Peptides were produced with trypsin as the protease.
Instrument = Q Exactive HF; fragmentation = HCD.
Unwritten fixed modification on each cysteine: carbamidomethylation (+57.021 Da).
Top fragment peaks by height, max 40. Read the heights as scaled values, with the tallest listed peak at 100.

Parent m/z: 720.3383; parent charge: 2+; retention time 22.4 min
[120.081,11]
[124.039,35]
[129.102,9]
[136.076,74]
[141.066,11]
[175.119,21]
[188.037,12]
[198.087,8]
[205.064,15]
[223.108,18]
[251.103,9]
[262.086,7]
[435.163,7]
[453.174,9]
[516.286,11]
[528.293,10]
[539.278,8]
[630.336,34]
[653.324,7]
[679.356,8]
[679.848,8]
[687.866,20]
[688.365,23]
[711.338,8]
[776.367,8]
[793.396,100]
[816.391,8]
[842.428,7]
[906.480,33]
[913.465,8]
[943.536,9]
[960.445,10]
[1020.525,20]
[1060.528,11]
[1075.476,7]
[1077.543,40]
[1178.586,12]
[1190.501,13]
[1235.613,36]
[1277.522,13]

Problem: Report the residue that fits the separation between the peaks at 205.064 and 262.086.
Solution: Spacing 57.022 -> glycine (G), residue mass 57.021.

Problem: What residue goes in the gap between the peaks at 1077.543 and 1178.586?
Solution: They sit 101.043 apart, and that matches threonine (T) (residue mass 101.048).

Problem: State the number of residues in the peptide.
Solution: Residues: 13.

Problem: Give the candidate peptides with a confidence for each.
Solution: {"GM(ox)GTGNIYNNNLR": "99%"}

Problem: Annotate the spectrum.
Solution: 136.076 immonium Y, 141.066 b2-CH4SO, 175.119 y1, 198.087 b3-CH4SO, 205.064 b2, 262.086 b3, 516.286 y4, 539.278 y9++, 630.336 y5, 711.338 precursor-H2O++, 776.367 y6-NH3, 793.396 y6, 906.480 y7, 1020.525 y8, 1060.528 y9-NH3, 1077.543 y9, 1178.586 y10, 1235.613 y11

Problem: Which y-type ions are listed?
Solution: y1, y4, y5, y6, y7, y8, y9, y10 and y11.

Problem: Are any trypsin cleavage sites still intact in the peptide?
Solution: It has none.

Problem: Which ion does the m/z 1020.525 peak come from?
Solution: At m/z 1020.525: y8, corresponding to the last 8 residues (NIYNNNLR), charge 1+.

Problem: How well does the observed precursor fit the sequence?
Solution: Calculated m/z 720.3384 implies an error of -0.2 ppm.